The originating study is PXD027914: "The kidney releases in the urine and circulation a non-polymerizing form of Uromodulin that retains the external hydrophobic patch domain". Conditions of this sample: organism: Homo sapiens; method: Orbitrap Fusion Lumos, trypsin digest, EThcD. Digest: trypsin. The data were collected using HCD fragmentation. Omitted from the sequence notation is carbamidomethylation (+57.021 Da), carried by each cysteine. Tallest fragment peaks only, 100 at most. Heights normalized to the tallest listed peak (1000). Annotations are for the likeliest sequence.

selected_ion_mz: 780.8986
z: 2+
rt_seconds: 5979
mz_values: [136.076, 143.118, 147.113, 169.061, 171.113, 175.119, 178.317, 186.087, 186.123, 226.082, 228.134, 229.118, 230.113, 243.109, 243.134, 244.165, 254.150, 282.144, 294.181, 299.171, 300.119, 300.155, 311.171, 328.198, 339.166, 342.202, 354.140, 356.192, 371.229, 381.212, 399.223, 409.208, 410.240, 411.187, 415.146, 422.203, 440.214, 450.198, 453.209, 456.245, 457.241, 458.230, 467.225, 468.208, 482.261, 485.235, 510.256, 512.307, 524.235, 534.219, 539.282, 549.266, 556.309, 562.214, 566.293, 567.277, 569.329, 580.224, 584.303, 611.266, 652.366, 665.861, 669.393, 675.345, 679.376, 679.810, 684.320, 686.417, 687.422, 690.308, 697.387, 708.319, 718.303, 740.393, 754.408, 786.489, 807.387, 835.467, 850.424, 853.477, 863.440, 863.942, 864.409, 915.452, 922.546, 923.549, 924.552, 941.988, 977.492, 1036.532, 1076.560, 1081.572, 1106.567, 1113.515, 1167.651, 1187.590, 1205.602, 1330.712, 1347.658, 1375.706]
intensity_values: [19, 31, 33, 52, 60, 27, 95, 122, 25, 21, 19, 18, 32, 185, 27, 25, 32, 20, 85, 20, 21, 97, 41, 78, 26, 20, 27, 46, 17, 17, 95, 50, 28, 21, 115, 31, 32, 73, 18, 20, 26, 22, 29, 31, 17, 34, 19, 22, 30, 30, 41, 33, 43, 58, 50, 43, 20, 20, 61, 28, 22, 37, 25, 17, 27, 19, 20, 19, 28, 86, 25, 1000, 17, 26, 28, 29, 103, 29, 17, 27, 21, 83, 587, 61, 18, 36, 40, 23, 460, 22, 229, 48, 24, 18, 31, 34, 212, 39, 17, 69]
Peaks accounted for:
708.32,y(6)
864.41,y(8)
977.49,y(9)
1076.56,y(10)
1205.60,y(11)
243.11,b(3)
186.09,b(2)
415.15,int PSDD
807.39,y(7)
300.16,int GLE
399.22,int GLEV
690.31,y(6)-H2O
294.18,y(2)
328.20,a(4)
1375.71,y(13)
584.30,b(6)
171.11,int GL
562.21,int PSDDF
169.06,b(2)-NH3
409.21,y(3)
566.29,b(6)-H2O
356.19,b(4)
567.28,b(6)-NH3
556.31,a(6)
1187.59,y(11)-H2O
485.24,b(5)
147.11,y(1)
254.15,int GVP
143.12,int GL-CO
468.21,b(5)-NH3
524.24,y(4)
467.23,b(5)-H2O
835.47,b(9)-H2O
754.41,b(8)
611.27,y(5)
679.38,b(7)-H2O
853.48,b(9)
243.13,int LE
457.24,a(5)
339.17,b(4)-NH3
669.39,a(7)
697.39,b(7)
300.12,int PSD
226.08,b(3)-NH3
299.17,int QGL
342.20,int LEV
282.14,int GLE-H2O
229.12,int EV
Putative peptide: GQGLEVIGVPSDDFK 98%
Mods: none; Formula: C69H109N17O24; Theoretical neutral mass: 1559.7831 Da; Matched intensity: 75%; Backbone bonds with an ion: 13 of 14; Measured neutral mass: 1559.783 Da